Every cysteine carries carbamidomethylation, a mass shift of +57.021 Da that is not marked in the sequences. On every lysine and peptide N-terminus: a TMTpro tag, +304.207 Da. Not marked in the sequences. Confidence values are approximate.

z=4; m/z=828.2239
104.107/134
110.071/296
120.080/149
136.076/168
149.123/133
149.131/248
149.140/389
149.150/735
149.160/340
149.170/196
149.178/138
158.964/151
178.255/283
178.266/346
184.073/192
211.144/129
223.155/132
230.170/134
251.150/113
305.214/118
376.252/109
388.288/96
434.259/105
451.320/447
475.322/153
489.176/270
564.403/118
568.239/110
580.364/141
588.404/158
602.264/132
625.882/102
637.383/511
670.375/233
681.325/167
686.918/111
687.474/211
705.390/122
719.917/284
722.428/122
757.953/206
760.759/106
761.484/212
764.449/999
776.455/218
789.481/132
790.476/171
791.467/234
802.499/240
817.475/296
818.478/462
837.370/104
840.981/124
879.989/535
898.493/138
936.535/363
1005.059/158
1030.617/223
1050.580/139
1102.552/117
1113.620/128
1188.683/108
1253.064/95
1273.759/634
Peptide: AVLVDLN(deam)GTLHIEDAAVPGAQEALKR
ID confidence: 98%
Next best: none close
PTMs: deamidation on N7 | Formula: C134[13C]14H247N35[15N]4O45 | Calculated mass: 3308.8589 Da | Mass error: +2.3 ppm | Intensity explained: 37% | Backbone bonds with an ion: 15 of 25 | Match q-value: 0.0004 | From protein: Haloacid dehalogenase-like hydrolase domain-containing protein 2 (Hdhd2, Q3UGR5) | Neutral mass: 3308.866 Da | Order taken from the database: L6-N7, G8-T9, P18-R26
Peak identities:
  110.071 imm(H)
  305.214 whole tag
  376.252 b1+
  475.322 b2+
  588.404 b3+
  637.383 y9++
  670.375 y16+++
  686.918 y10++
  687.474 b4+
  719.917 b11++
  722.428 y11++
  757.953 y12++
  760.759 y19+++
  776.455 b12++
  802.499 b5+
  840.981 b13++
  879.989 y14++
  898.493 b14++
  936.535 y15++
  1005.059 y16++
  1030.617 b7+
  1188.683 b9+
  1273.759 y9+

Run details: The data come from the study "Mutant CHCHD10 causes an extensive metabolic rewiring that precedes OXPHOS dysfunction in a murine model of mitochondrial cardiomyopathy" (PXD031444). The specimen is from Mus musculus. Experimental condition: material: heart. Digestion enzyme: trypsin. Run on Orbitrap Fusion Lumos, fragmented with HCD.